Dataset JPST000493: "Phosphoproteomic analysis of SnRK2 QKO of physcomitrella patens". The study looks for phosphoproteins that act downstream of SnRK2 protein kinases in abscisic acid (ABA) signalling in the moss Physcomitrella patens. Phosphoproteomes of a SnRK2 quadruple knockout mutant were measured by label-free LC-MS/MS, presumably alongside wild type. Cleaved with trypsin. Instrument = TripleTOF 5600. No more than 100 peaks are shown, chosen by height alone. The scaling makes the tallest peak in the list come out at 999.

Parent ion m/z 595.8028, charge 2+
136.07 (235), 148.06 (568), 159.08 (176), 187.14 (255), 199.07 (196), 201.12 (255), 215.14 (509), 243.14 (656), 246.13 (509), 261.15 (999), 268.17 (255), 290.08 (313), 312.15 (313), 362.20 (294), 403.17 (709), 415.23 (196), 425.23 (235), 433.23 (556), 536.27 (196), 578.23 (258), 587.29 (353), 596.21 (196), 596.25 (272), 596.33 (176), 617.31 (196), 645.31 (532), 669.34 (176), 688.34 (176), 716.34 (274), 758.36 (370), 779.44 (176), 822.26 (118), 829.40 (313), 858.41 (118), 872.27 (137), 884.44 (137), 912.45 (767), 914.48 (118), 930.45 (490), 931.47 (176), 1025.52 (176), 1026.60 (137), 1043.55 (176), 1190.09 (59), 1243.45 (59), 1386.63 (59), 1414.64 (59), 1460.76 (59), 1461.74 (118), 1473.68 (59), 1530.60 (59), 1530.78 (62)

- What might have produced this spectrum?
  IEIEC(cam)IATLE, 0.99

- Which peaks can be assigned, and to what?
    148.06 y1
  215.14 a2
  243.14 b2
  261.15 y2
  290.08 int. EC(cam)
  362.20 y3
  403.17 int. IEC(cam)
  433.23 y4
  587.29 p-NH3^2
  688.34 y6-H2O
  758.36 b6
  829.40 b7
  912.45 b8-H2O
  930.45 b8
  1025.52 b9-H2O
  1043.55 b9

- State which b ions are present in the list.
  b2, b6, b7, b8 and b9.

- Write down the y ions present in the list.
  y1, y2, y3 and y4.

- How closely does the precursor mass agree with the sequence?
  Theoretical m/z 595.8023; mass error +0.8 ppm.

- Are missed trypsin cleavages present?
  Zero missed sites.